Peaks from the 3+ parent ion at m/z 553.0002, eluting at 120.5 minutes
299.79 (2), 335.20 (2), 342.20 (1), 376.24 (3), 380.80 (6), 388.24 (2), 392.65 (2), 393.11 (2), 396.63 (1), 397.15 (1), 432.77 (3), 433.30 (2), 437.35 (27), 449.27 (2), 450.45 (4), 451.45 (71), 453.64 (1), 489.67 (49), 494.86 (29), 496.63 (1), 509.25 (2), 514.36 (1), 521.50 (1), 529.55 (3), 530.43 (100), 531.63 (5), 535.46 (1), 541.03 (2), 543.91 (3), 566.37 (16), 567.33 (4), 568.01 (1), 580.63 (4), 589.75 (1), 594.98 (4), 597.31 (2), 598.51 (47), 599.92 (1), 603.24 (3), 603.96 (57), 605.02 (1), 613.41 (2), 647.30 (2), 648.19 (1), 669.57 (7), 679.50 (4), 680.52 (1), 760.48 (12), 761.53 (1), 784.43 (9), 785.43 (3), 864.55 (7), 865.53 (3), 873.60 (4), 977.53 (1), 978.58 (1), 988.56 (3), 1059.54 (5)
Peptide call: (+304.21)-AVGDLLDAFK(+304.21), almost certain
Error: +2.7 ppm
Matched intensity: 74%
Bond coverage: 7 of 9
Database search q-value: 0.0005
From protein: Eukaryotic translation initiation factor 4 gamma 1 (Eif4g1, Q6NZJ6)
Location: 530-539
Neutral mass: 1655.979 Da
Stretches of unproven order: V2-D4
Fragment ions: 530.43 (b8^2), 451.45 (y1), 603.96 (b9^2), 598.51 (y2), 494.86 (b7^2), 437.35 (b6^2), 760.48 (b5), 784.43 (y4), 669.57 (y3), 380.80 (b5^2), 1059.54 (b8), 873.60 (b6), 594.98 (b9-H2O^2), 988.56 (b7), 376.24 (b1), 785.43 (y4 iso1), 449.27 (y5^2), 647.30 (b4), 433.30 (y1-H2O), 299.79 (y2^2), 761.53 (b5 iso1)

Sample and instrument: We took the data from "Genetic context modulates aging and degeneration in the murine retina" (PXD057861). Organism of origin: Mus musculus. Proteomics part of a multi-omics study of retinal aging across nine genetically diverse mouse strains (C57BL/6J, 129S1/SvImJ, NZO/HlLtJ, WSB/EiJ, CAST/EiJ, PWK/PhJ, NOD/ShiLtJ, A/J, BALB/cJ) at 4, 12 and 18+ months in both sexes. Retinal samples were randomized into TMTpro 16-plex multiplexes with a pooled carrier channel, so each run mixes strains and ages. Digestion of the proteins employed trypsin. The fragmentation method was CID, and the measurements were made on Orbitrap Eclipse. Fragments were measured at unit resolution, so match them within 0.5 m/z.